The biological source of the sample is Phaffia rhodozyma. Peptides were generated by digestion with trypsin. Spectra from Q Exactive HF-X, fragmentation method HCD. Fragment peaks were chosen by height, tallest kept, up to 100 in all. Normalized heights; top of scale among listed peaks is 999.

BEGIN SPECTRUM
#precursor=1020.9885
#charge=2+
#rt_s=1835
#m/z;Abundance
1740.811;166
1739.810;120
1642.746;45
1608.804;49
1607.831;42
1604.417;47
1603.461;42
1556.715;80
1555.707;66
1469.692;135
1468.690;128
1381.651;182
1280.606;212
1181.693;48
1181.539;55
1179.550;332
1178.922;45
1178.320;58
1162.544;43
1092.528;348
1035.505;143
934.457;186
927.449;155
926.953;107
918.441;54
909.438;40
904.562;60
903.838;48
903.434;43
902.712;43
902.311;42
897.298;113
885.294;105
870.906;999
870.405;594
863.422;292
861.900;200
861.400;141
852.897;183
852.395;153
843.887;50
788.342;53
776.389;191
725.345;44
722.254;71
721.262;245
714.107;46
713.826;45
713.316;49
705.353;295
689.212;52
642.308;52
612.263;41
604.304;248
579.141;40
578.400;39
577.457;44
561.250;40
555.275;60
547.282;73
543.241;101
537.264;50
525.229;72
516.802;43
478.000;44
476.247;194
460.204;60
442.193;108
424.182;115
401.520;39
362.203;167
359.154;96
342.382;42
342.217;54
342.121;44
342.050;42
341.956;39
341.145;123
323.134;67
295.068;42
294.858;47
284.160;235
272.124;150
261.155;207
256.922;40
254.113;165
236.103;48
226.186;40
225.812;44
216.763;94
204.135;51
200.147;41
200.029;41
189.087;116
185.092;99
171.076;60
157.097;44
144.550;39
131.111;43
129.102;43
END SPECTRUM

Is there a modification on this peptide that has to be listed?
No.

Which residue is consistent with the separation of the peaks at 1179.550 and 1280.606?
A residue mass of 101.048, that of threonine (T), matches the observed gap of 101.056.

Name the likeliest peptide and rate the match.
TSLPSSSTTSGTASATGANTGGK
ID confidence: 0.99

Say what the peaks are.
{"870.906": "y20++ isotope", "870.405": "y20++", "1092.528": "y13", "1179.550": "y14", "705.353": "y8", "863.422": "y10", "604.304": "y7", "284.160": "b3-H2O", "1280.606": "y15", "261.155": "y3", "861.900": "y20-NH3++", "476.247": "y5", "776.389": "y9", "934.457": "y11", "1381.651": "y16", "362.203": "y4", "1740.811": "y20 isotope", "254.113": "internal-PSS-H2O", "927.449": "y21++ isotope", "272.124": "internal-PSS", "1035.505": "y12", "861.400": "y20-H2O++", "1469.692": "y17 isotope", "1468.690": "y17", "1739.810": "y20", "189.087": "b2", "926.953": "y21++", "185.092": "internal-PS", "359.154": "internal-PSSS", "1556.715": "y18 isotope", "547.282": "y6", "1555.707": "y18", "555.275": "b6-H2O", "460.204": "internal-PSSST", "171.076": "b2-H2O", "918.441": "y21-NH3++", "642.308": "b7-H2O", "204.135": "y2", "1642.746": "y19", "157.097": "internal-PS-CO", "1162.544": "y14-NH3", "129.102": "y1-H2O", "561.250": "internal-PSSSTT"}

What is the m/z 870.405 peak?
That's y20++ at m/z 870.405, in other words the last 20 residues (PSSSTTSGTASATGANTGGK), charge 2+.

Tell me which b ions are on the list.
b2.

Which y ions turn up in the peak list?
y2, y3, y4, y5, y6, y7, y8, y9, y10, y11, y12, y13, y14, y15, y16, y17, y18, y19, y20 and y21.